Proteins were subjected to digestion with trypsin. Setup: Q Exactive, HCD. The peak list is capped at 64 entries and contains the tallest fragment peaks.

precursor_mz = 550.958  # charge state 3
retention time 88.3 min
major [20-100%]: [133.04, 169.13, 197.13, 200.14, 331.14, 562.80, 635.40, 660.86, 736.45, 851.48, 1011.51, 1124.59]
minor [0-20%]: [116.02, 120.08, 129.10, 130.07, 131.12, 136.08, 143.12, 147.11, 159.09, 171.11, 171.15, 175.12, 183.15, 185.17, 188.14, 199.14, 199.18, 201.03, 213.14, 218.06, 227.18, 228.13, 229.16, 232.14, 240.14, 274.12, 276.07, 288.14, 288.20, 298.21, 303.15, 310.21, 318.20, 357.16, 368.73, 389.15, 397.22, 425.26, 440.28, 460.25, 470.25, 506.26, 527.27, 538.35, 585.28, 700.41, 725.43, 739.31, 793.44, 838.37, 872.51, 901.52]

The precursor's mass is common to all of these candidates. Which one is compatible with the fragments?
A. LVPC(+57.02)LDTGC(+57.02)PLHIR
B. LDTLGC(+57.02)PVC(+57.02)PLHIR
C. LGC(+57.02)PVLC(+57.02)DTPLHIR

C

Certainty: 99%
Matched peaks: 133.04 (imm. C(cam)), 169.13 (int PV-CO), 197.13 (int PV), 635.40 (y5), 1011.51 (y8), 1124.59 (y9), 660.86 (y11^2+), 331.14 (b3), 851.48 (y7), 736.45 (y6), 562.80 (y9^2+), 171.11 (b2), 310.21 (int PVL), 303.15 (a3), 425.26 (y3), 175.12 (y1), 318.20 (y5^2+), 288.20 (y2), 357.16 (int C(+57.02)PV), 538.35 (y4), 218.06 (int GC(+57.02)), 368.73 (y6^2+), 506.26 (y8^2+), 470.25 (int C(+57.02)PVL), 274.12 (int LC(+57.02)), 527.27 (b5), 585.28 (int PVLC(+57.02)D), 143.12 (a2), 389.15 (int LC(+57.02)D), 276.07 (int C(+57.02)D), 213.14 (y3^2+)